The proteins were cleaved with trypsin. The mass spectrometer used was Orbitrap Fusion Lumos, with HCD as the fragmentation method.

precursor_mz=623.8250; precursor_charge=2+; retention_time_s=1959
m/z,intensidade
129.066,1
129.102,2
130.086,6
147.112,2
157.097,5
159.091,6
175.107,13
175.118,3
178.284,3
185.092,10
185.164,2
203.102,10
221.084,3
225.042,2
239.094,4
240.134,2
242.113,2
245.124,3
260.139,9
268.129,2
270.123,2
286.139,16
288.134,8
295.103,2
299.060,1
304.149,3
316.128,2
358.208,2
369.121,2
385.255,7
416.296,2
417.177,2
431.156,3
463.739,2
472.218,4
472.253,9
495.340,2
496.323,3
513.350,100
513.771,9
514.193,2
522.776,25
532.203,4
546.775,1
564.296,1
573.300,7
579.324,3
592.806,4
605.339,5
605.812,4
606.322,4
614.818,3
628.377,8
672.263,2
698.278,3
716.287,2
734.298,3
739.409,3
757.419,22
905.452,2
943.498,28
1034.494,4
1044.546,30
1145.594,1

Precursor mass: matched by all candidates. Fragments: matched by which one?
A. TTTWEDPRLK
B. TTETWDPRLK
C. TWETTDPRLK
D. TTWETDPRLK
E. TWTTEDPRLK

A, which is TTTWEDPRLK. Matches among the b and y ions: 14 for A, 10 for B, 9 for C, 10 for D and 9 for E.

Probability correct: 99%
Peak labels:
ion	m/z
y1	147.112
y3	416.296
y4	513.350
y5	628.377
y6	757.419
y7	943.498
y7^2	472.253
y8	1044.546
y8^2	522.776
y9	1145.594
y9^2	573.300
b2	203.102
b3	304.149
b6	734.298
y1-H2O	129.102
y1-NH3	130.086
y4-H2O	495.340
y4-NH3	496.323
y6-H2O	739.409
y7-NH3^2	463.739
y8-H2O^2	513.771
y9-H2O^2	564.296
b2-H2O	185.092
b3-H2O	286.139
b4-H2O	472.218
b6-H2O	716.287
a2	175.107
prec-H2O^2	614.818
int(TW-CO)	260.139
int(TW-H2O)	270.123
int(TW)	288.134
int(WE)	316.128
int(TWE)	417.177
int(WED)	431.156
int(TWED)	532.203
Imm-W	159.091